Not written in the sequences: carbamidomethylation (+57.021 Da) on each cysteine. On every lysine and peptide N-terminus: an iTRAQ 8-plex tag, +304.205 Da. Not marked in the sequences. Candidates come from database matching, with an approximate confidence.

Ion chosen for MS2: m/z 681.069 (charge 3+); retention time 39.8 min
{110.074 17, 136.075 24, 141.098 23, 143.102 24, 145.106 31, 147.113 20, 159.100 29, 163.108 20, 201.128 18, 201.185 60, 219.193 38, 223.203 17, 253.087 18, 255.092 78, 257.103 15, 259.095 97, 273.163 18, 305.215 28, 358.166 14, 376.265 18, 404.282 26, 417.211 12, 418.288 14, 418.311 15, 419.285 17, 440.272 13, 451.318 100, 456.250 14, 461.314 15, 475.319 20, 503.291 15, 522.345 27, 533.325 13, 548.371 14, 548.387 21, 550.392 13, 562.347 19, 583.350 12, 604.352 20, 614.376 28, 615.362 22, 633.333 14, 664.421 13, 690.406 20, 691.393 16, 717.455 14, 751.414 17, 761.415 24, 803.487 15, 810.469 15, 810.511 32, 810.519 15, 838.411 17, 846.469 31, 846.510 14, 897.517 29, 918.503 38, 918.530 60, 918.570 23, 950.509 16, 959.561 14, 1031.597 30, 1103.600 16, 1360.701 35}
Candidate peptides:
* LGSQLDILSPVKY [almost certain]
Explained intensity: 19%; Bond coverage: 10 of 12; Protein's organism: Arachis hypogaea; Measured neutral mass: 2040.185 Da; Order not fixed by the main ion series: P10-V11, K12-Y13
Annotation: {"b6": 918.530, "y4": 810.511, "b7": 1031.597, "y5": 897.517, "y2": 614.376, "Imm-Y": 136.075, "b2": 475.319, "b4": 690.406, "b3": 562.347, "b5": 803.487, "b1": 418.288, "y5-H2O 2+": 440.272}

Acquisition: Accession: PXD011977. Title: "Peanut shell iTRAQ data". Biological source: Arachis hypogaea. Recorded for this sample: run type: fraction series; material: shell; extract: high-pH reversed-phase peptide fraction; itraq channels: mixed treatment conditions. Enzymatic digestion was performed using trypsin. Spectrometer: TripleTOF 5600.